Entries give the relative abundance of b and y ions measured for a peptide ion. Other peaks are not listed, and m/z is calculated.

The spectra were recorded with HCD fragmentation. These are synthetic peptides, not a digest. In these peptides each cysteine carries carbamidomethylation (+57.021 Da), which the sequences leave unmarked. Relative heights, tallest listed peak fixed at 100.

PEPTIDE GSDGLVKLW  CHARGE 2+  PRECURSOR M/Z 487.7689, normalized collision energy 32
    145.061=43 <b2>
    205.097=82 <y1>
    260.088=21 <b3>
    317.109=21 <b4>
    318.181=60 <y2>
    329.718=3 <y5++>
    430.193=20 <b5>
    446.276=81 <y3>
    529.262=10 <b6>
    545.345=100 <y4>
    658.429=12 <y5>
    715.450=28 <y6>
    770.441=24 <b8>
    830.477=19 <y7>

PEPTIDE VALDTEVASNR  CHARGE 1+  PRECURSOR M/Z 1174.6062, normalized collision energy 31
    175.119=18 <y1>
    376.194=4 <y3>
    447.231=6 <y4>
    500.271=4 <b5>
    546.299=25 <y5>
    629.314=13 <b6>
    675.342=4 <y6>
    728.383=8 <b7>
    776.390=100 <y7>
    799.420=4 <b8>
    891.417=4 <y8>

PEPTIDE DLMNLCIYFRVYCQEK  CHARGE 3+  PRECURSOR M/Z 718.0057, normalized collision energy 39
    147.113=85 <y1>
    229.118=100 <b2>
    276.155=23 <y2>
    360.159=10 <b3>
    404.214=16 <y3>
    564.245=37 <y4>
    565.277=10 <y8++>
    646.808=27 <y9++>
    703.350=16 <y10++>
    727.308=21 <y5>
    783.366=44 <y11++>
    826.376=12 <y6>
    839.908=16 <y12++>
    896.929=19 <y13++>
    982.477=12 <y7>
    1003.452=10 <b15++>
    1129.546=30 <y8>
    1292.609=67 <y9>
    1405.693=27 <y10>
    1565.724=23 <y11>

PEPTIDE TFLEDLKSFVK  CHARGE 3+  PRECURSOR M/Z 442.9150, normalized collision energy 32
    147.113=90 <y1>
    246.181=22 <y2>
    249.123=44 <b2>
    361.234=29 <y6++>
    393.250=14 <y3>
    418.747=24 <y7++>
    480.282=88 <y4>
    483.269=43 <y8++>
    539.811=86 <y9++>
    608.377=64 <y5>
    613.345=20 <y10++>
    721.461=38 <y6>
    836.488=100 <y7>
    965.530=96 <y8>

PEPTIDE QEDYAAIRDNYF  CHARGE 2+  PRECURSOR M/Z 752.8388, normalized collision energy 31
    166.086=10 <y1>
    258.108=19 <b2>
    329.150=14 <y2>
    373.135=33 <b3>
    536.199=12 <b4>
    588.768=3 <b10++>
    607.236=9 <b5>
    670.299=2 <b11++>
    678.273=9 <b6>
    714.321=50 <y5>
    827.405=43 <y6>
    898.442=80 <y7>
    947.458=5 <b8>
    969.479=100 <y8>
    1062.485=5 <b9>
    1132.542=39 <y9>
    1176.528=27 <b10>
    1247.569=24 <y10>
    1339.591=4 <b11>

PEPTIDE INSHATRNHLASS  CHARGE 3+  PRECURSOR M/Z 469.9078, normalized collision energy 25
    106.050=17 <y1>
    193.082=36 <y2>
    228.134=11 <b2>
    452.225=6 <b4>
    478.749=8 <y9++>
    516.260=65 <b9++>
    547.279=8 <y10++>
    572.802=30 <b10++>
    590.794=59 <y11++>
    608.321=70 <b11++>
    647.816=100 <y12++>
    651.837=24 <b12++>

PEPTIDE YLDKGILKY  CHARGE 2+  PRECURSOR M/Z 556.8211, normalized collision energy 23
    182.081=45 <y1>
    277.155=34 <b2>
    310.176=38 <y2>
    392.182=13 <b3>
    418.747=15 <y7++>
    423.260=10 <y3>
    466.284=55 <b8++>
    475.289=30 <y8++>
    520.277=4 <b4>
    593.366=13 <y5>
    690.382=24 <b6>
    721.461=16 <y6>
    803.466=100 <b7>
    836.488=56 <y7>
    949.572=8 <y8>

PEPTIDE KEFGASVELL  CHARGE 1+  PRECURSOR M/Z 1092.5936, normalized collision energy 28
    258.145=4 <b2>
    374.229=3 <y3>
    405.213=5 <b3>
    462.235=12 <b4>
    533.272=33 <b5>
    620.304=25 <b6>
    688.388=3 <y7>
    719.372=65 <b7>
    835.456=13 <y8>
    848.415=82 <b8>
    961.499=100 <b9>
    964.499=3 <y9>